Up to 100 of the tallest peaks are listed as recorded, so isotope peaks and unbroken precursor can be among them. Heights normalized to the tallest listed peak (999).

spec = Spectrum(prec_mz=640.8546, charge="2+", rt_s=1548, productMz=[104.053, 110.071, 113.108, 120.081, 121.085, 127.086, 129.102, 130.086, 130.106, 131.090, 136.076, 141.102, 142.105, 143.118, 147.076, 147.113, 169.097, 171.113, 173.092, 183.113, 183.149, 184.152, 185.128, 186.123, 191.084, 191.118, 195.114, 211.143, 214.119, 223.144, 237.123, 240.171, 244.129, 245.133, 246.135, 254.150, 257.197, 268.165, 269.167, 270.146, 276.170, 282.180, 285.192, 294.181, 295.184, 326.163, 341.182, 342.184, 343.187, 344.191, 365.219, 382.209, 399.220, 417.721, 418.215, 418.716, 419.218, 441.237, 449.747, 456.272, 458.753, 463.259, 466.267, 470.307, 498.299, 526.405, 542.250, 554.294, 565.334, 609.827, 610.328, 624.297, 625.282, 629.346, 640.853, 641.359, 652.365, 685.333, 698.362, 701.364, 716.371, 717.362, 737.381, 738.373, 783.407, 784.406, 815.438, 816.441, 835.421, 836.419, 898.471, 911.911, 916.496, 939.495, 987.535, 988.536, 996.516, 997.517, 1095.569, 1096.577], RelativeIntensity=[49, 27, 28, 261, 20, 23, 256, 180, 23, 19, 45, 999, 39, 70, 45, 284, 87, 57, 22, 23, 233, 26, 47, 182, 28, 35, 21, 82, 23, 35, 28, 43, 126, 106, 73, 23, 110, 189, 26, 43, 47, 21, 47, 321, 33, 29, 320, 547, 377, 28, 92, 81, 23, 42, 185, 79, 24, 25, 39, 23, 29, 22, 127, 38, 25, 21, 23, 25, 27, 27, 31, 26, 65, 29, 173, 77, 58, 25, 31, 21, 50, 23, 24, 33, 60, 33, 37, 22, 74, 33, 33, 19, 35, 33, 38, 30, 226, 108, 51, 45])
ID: K[Carbamidomethyl]VGGVMSVTAFK
Posterior probability: 0.80
Not ruled out: [Carbamidomethyl]-KVGGVMSVTAFK (0.10)
Too few site-determining ions to place the modification firmly.
Protein: Alpha-2-HS-glycoprotein 2 (ahsg2, A0A1S3R078) | Residues: 119-130 | Taxon: Salmo salar | Measured neutral mass: 1279.695 Da
Peak annotations for the first candidate:
147.113 y1
294.181 y2
365.219 y3
466.267 y4
565.334 y5
652.365 y6
783.407 y7
939.495 y9
996.516 y10
1095.569 y11
285.192 b2
498.299 b5
629.346 b6
716.371 b7
815.438 b8
916.496 b9
458.753 b9(2+)
987.535 b10
129.102 y1-H2O
130.086 y1-NH3
276.170 y2-H2O
268.165 b2-NH3
382.209 b4-NH3
698.362 b7-H2O
399.220 b8-H2O(2+)
898.471 b9-H2O
449.747 b9-H2O(2+)
257.197 a2
470.307 a5
640.853 p(2+)
214.119 int VGG
104.053 imm M
120.081 imm F
121.085 imm F 13C
130.106 y1-H2O 13C
131.090 y1-NH3 13C
269.167 b2-NH3 13C
295.184 y2 13C
641.359 p(2+) 13C
784.406 y7 13C
816.441 b8 13C
988.536 b10 13C
997.517 y10 13C
1096.577 y11 13C

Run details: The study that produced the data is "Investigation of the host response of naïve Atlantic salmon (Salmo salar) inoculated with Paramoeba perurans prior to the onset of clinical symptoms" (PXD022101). Sample species: Salmo salar. The sample: material: blood serum. Protein cleavage by trypsin. Data were collected with HCD fragmentation on Q Exactive.